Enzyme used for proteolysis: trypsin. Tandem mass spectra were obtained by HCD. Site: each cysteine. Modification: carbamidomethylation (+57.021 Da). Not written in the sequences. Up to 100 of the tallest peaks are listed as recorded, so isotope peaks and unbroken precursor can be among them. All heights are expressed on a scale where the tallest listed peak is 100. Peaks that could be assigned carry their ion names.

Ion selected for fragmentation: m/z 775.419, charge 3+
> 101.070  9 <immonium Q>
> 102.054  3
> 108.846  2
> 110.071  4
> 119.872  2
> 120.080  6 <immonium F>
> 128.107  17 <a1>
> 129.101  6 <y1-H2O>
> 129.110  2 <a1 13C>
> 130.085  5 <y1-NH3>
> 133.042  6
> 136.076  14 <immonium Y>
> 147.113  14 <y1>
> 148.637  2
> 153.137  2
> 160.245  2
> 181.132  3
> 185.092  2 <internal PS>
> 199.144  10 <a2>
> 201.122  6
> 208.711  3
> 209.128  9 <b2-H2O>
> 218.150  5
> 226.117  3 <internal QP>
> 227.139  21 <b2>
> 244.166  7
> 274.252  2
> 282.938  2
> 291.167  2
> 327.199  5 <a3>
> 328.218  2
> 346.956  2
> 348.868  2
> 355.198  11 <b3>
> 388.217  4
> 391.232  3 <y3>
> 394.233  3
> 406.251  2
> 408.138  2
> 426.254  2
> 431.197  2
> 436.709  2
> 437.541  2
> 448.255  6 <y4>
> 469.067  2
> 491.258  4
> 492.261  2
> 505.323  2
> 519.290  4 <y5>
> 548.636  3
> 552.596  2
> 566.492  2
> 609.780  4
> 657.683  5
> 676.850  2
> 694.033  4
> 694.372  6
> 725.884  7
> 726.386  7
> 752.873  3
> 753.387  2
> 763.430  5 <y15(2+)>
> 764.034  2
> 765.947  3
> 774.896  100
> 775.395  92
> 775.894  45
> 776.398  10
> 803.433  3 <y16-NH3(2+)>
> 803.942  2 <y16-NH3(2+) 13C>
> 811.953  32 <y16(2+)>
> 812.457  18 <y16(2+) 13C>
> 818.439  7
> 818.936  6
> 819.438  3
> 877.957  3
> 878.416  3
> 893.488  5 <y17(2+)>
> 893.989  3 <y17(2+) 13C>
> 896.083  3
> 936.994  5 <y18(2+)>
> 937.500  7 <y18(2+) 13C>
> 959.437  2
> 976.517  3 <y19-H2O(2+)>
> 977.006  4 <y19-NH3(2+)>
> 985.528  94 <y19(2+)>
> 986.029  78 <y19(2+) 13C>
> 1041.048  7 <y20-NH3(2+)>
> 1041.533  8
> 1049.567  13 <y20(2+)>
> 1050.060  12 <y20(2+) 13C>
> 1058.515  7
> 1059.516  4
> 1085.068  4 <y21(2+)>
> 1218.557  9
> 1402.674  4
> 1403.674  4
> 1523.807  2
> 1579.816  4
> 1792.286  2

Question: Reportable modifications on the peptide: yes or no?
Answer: Yes, this peptide carries acetylation on the N-terminus.

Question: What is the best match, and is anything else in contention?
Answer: [+42.0106]-IAQPSYPPARPASTLNVAGPFK (0.99)

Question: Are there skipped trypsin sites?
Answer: Missed cleavages: none.

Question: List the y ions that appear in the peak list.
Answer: y1, y3, y4, y5, y15, y16, y17, y18, y19, y20 and y21.

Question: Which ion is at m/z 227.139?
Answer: The ion observed at m/z 227.139 is b2. It represents the first 2 residues (IA), charge 1+.